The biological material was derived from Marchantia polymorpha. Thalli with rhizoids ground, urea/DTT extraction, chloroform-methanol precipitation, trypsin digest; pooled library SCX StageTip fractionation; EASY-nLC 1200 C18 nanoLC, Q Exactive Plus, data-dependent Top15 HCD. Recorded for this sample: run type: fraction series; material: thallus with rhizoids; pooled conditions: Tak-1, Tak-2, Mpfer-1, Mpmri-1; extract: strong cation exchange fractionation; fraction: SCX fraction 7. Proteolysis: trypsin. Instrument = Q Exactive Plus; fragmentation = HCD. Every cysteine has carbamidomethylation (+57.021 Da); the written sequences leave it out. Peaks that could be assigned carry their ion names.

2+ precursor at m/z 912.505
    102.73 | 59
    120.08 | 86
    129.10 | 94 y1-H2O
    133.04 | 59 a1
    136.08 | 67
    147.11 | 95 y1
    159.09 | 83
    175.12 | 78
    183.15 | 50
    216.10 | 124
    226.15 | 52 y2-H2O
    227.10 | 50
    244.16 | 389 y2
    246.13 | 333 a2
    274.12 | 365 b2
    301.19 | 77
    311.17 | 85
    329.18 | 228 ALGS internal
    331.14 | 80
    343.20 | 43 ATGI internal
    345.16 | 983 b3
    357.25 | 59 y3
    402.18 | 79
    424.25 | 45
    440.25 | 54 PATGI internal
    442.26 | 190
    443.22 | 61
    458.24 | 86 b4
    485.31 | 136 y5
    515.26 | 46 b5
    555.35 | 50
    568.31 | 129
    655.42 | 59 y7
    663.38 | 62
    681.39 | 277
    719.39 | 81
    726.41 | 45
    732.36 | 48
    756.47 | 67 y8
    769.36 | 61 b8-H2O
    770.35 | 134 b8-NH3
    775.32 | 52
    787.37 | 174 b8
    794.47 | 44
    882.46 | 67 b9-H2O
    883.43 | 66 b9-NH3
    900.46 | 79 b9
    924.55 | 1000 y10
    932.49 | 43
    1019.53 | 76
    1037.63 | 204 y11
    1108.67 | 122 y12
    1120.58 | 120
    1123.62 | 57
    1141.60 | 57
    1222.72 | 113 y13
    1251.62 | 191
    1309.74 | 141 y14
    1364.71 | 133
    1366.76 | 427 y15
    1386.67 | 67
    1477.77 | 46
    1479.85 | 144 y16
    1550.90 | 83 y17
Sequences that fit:
  CLALGSNALPATGIGAIPK (confidence 99%)
Chemical formula: C80H138N22O24S
Backbone bonds with an ion: 14 of 18
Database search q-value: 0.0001
Neutral mass: 1822.995 Da
Residues the ladder does not order: C1-L2, P10-A11, G13-I14, G15-A16